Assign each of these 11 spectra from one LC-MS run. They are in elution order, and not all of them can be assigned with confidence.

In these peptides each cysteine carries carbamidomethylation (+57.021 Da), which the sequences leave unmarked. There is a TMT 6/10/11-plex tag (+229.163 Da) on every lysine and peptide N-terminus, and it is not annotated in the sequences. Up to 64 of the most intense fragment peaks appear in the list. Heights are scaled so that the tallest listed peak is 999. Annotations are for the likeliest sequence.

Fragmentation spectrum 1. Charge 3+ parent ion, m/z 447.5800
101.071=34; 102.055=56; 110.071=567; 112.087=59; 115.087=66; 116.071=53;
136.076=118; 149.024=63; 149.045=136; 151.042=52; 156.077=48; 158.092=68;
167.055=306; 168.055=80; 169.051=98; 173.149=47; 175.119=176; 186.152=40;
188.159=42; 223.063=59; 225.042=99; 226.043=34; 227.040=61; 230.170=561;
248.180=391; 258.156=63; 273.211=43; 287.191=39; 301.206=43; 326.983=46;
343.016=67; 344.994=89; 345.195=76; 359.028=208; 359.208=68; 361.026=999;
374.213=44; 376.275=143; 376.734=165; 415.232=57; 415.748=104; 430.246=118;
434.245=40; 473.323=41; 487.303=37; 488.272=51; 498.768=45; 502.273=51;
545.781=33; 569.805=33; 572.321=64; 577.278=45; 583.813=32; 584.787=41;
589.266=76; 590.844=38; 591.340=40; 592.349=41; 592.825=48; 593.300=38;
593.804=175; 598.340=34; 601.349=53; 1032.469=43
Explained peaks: y_1 = 175.119, y_4^2+ = 376.734, y_5^2+ = 434.245, y_6^2+ = 498.768, b_1 = 345.195, b_3 = 589.266, b_5^2+ = 502.273, b_6^2+ = 583.813, y_1-NH3 = 158.092, immonium E = 102.055, immonium R-NH3 = 112.087, immonium Y = 136.076, intact tag = 230.170
Call: DEDGKYR (75%)

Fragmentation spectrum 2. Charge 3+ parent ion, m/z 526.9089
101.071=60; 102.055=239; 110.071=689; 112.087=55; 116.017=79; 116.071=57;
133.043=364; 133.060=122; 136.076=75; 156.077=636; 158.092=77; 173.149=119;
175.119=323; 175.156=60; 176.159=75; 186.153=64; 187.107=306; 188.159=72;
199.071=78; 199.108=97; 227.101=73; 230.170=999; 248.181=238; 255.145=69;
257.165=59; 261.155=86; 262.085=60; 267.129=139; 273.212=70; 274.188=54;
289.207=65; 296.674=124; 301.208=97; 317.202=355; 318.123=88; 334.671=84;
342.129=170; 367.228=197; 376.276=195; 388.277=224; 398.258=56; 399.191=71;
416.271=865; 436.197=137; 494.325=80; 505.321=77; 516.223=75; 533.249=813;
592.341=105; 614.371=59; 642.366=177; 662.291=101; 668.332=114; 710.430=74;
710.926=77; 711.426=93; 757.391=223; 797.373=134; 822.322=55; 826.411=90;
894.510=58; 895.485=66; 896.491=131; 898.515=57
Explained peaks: y_1 = 175.119, y_3 = 436.197, y_4 = 533.249, y_4^2+ = 267.129, y_5 = 662.291, y_6 = 822.322, b_1 = 317.202, b_2 = 416.271, b_4 = 642.366, b_5 = 757.391, y_1-NH3 = 158.092, y_2-NH3 = 318.123, y_4-NH3 = 516.223, b_2-H2O = 398.258, a_1 = 289.207, a_2 = 388.277, a_4 = 614.371, internal-PED = 342.129, immonium E = 102.055, immonium R-NH3 = 112.087, immonium C(cam) = 133.043, intact tag = 230.170
Call: SVPEDCEPTCR (99%)
Modifications: only the fixed ones | Monoisotopic mass: 1577.7017 Da | Intensity explained: 52% | Species: Equus caballus

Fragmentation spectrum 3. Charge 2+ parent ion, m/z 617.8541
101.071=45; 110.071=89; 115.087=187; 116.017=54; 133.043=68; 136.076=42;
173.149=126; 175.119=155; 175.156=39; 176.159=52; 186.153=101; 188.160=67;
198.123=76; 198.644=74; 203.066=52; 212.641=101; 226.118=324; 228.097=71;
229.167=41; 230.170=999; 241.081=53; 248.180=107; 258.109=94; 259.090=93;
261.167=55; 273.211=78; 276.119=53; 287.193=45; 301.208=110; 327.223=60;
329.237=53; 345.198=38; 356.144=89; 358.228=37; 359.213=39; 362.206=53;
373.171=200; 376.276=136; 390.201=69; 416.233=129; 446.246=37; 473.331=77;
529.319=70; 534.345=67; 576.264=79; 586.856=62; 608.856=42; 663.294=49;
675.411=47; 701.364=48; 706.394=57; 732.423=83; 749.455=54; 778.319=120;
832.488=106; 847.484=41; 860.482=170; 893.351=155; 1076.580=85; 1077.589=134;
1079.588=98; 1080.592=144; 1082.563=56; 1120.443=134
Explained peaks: y_1 = 376.276, y_3 = 534.345, y_5 = 706.394, b_1 = 301.208, b_3 = 529.319, b_5 = 701.364, a_1 = 273.211, precursor-H2O^2+ = 608.856, intact tag = 230.170
Call: AIDGDTGK (40%)

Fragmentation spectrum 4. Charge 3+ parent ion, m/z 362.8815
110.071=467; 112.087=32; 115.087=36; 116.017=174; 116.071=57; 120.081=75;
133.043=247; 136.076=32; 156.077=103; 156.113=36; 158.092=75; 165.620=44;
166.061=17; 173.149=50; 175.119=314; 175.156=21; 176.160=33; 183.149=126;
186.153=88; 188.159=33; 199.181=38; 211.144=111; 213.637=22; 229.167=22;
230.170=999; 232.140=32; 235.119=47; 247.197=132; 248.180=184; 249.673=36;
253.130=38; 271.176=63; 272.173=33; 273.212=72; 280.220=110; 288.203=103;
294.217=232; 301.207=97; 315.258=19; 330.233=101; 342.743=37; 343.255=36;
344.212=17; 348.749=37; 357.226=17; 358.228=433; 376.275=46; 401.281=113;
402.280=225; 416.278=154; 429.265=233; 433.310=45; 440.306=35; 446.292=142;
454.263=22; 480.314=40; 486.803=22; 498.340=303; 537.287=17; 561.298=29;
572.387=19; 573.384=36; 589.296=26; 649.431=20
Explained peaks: y_1 = 175.119, y_2 = 288.203, y_4 = 498.340, y_4^2+ = 249.673, b_1 = 358.228, b_2 = 429.265, b_3 = 589.296, y_1-NH3 = 158.092, y_2-NH3 = 271.176, a_1 = 330.233, a_3 = 561.298, immonium R-NH3 = 112.087, immonium C(cam) = 133.043, intact tag = 230.170
Call: QACPLIR (99%)
Modifications: only the fixed ones | Monoisotopic mass: 1085.6218 Da | Intensity explained: 45%

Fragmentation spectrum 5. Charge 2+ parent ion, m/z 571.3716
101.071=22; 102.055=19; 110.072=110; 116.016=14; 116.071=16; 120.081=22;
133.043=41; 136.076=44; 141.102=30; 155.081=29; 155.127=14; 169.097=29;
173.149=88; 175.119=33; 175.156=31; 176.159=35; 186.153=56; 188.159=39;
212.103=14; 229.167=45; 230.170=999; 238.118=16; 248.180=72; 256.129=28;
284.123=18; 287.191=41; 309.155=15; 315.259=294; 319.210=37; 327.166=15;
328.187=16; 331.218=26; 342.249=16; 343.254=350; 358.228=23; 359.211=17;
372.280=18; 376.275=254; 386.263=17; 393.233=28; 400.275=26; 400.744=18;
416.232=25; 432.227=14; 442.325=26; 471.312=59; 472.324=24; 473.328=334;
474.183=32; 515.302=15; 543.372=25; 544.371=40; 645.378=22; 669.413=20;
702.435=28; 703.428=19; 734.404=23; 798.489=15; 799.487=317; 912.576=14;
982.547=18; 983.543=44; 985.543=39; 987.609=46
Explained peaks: y_1 = 376.275, y_2 = 473.328, y_3 = 544.371, y_5 = 702.435, y_6 = 799.487, b_1 = 343.254, b_5 = 669.413, a_1 = 315.259, internal-PGT-H2O = 238.118, internal-PGT = 256.129, internal-PGTA = 327.166, intact tag = 230.170
Call: IPGTAPK (90%) or LPGTAPK (5%)
Leucine and isoleucine cannot be told apart here.
Modifications: only the fixed ones | Monoisotopic mass: 1140.7272 Da | Intensity explained: 63%

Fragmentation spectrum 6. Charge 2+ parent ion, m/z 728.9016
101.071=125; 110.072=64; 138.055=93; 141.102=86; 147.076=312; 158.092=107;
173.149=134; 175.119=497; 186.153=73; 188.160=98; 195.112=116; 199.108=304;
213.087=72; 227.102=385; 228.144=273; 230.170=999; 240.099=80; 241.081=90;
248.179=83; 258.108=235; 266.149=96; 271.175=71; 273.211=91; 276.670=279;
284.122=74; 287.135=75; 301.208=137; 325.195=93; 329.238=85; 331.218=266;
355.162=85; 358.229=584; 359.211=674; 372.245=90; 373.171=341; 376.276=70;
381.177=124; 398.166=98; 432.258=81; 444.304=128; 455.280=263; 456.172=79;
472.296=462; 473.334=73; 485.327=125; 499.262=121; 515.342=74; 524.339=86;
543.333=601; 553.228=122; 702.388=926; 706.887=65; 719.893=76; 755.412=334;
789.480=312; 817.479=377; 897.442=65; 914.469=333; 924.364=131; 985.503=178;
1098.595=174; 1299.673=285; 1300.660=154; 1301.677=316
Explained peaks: y_1 = 175.119, y_7 = 702.388, y_9 = 914.469, y_10 = 985.503, y_11 = 1098.595, b_1 = 359.211, b_2 = 472.296, b_3 = 543.333, b_5 = 755.412, y_1-NH3 = 158.092, y_2-NH3 = 271.175, y_9-NH3 = 897.442, a_1 = 331.218, a_2 = 444.304, a_3 = 515.342, precursor-H2O^2+ = 719.893, internal-APD = 284.122, internal-PDGQ = 398.166, immonium Q = 101.071, intact tag = 230.170
Call: ELAPDGQGATLR (85%)
Modifications: only the fixed ones | Monoisotopic mass: 1455.7884 Da | Intensity explained: 46%

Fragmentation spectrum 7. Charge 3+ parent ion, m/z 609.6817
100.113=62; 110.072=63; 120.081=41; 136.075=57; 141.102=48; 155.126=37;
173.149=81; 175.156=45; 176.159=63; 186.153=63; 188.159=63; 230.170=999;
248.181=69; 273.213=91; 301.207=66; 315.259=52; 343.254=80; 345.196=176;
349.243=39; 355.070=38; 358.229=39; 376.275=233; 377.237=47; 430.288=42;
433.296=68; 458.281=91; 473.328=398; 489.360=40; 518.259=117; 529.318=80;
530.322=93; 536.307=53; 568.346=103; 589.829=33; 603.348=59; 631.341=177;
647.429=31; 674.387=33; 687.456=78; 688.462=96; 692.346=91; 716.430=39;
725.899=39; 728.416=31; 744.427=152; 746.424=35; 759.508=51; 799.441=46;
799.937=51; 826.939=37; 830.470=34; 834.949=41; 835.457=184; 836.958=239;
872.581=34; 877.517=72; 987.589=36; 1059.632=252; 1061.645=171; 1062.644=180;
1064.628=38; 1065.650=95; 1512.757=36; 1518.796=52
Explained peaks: y_1 = 376.275, y_2 = 536.307, y_5^2+ = 568.346, y_8^2+ = 725.899, b_1 = 377.237, b_4 = 692.346, b_6^2+ = 589.829, a_1 = 349.243, immonium F = 120.081, intact tag = 230.170
Call: FAEDKEICK (75%)

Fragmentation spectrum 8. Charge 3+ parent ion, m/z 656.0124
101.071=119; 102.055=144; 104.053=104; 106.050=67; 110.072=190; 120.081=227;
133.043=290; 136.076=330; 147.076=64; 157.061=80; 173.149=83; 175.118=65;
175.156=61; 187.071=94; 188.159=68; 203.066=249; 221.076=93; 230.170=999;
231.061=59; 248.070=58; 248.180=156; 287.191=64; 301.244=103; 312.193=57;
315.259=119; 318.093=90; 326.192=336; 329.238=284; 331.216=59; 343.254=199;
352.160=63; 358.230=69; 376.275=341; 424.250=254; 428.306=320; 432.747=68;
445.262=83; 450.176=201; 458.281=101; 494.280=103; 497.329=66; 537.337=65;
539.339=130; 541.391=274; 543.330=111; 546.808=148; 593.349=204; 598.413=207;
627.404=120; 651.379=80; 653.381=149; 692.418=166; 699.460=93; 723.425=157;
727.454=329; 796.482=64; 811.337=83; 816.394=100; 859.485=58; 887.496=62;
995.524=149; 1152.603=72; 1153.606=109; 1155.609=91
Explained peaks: y_1 = 376.275, y_2 = 539.339, y_3 = 653.381, b_1 = 331.216, b_2 = 494.280, b_3 = 593.349, b_4 = 692.418, b_7 = 995.524, immonium Q = 101.071, immonium M = 104.053, immonium Y = 136.076, intact tag = 230.170
Call: TYVVTSDMGQNYK at M+2 (98%)
Modifications: only the fixed ones | Monoisotopic mass: 1963.0127 Da | Intensity explained: 30% | Species: Equus caballus

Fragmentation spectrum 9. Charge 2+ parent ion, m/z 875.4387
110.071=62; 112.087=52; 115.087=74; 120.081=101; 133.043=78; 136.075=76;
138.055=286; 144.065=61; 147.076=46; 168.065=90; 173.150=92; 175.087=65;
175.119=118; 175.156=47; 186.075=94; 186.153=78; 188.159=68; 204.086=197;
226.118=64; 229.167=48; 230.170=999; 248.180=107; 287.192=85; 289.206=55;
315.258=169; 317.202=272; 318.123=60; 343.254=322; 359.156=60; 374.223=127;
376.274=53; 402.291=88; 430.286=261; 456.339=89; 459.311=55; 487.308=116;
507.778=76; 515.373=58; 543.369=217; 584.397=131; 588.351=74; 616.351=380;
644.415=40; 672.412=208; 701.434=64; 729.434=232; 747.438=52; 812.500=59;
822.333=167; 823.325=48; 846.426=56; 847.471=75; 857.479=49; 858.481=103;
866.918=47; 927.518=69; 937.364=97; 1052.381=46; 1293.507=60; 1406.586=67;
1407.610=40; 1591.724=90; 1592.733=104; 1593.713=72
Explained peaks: y_1 = 175.119, y_6 = 822.333, y_7 = 937.364, y_8 = 1052.381, y_10 = 1293.507, b_1 = 343.254, b_2 = 456.339, b_3 = 584.397, b_5 = 812.500, b_6 = 927.518, y_2-NH3 = 318.123, a_1 = 315.258, immonium R-NH3 = 112.087, immonium C(cam) = 133.043, intact tag = 230.170
Call: LIQIDDNNCVCR at M+1 (99%)
Modifications: only the fixed ones | Monoisotopic mass: 1747.8548 Da | Intensity explained: 34% | Species: Equus caballus

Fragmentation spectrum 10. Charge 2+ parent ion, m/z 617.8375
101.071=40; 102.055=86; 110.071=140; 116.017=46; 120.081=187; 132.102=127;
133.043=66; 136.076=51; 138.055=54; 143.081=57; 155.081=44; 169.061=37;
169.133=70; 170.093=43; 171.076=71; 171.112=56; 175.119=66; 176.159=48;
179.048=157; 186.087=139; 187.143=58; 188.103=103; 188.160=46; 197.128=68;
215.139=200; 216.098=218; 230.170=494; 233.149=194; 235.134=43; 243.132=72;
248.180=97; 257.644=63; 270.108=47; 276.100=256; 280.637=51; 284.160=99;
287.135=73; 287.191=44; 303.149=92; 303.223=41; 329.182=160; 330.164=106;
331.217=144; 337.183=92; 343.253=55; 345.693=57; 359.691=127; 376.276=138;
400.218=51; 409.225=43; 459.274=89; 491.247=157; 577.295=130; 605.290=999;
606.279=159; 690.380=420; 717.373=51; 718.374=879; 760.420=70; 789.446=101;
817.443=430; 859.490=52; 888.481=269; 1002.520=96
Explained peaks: y_1 = 132.102, y_2 = 233.149, b_1 = 331.217, b_2 = 491.247, b_3 = 605.290, b_4 = 718.374, b_5 = 817.443, b_6 = 888.481, b_7 = 1002.520, y_2-H2O = 215.139, y_3-H2O = 329.182, y_3-NH3 = 330.164, y_4-H2O = 400.218, a_1 = 303.223, a_3 = 577.295, a_4 = 690.380, a_5 = 789.446, internal-VA = 171.112, internal-AN = 186.087, internal-NT-CO = 188.103, internal-NT = 216.098, internal-ANT = 287.135, immonium C(cam) = 133.043, intact tag = 230.170
Call: TCNLVANTL (99%)
Modifications: only the fixed ones | Monoisotopic mass: 1233.6590 Da | Intensity explained: 64% | Species: Equus caballus

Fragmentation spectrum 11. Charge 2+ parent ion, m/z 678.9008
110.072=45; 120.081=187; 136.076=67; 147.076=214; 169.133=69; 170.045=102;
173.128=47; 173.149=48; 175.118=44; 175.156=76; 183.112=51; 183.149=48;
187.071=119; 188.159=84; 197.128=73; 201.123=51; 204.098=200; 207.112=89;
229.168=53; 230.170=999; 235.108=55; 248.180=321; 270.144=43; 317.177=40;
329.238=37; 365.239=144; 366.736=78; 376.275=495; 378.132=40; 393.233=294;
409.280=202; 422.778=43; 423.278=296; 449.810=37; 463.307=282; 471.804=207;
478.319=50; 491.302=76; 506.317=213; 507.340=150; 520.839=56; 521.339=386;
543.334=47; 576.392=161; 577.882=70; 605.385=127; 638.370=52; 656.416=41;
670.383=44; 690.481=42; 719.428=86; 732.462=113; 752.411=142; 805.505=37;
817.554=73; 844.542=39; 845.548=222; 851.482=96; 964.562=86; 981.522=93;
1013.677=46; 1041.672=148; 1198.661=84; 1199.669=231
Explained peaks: y_1 = 376.275, y_2 = 491.302, y_3 = 638.370, y_4 = 752.411, y_5 = 851.482, y_6 = 964.562, b_1 = 393.233, b_2 = 506.317, b_3 = 605.385, b_4 = 719.428, b_6 = 981.522, a_1 = 365.239, a_2 = 478.319, precursor-NH3^2+ = 670.383, immonium F = 120.081, immonium Y = 136.076, intact tag = 230.170
Call: YLVNFDK (99%)
Modifications: only the fixed ones | Monoisotopic mass: 1355.7855 Da | Intensity explained: 39%

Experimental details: The sample originates from Equus caballus. Sample details: material: saliva; mixed conditions: acute abdominal disease and healthy horses with pooled internal standard. Digestion protease: trypsin. These spectra were measured on Q Exactive Plus.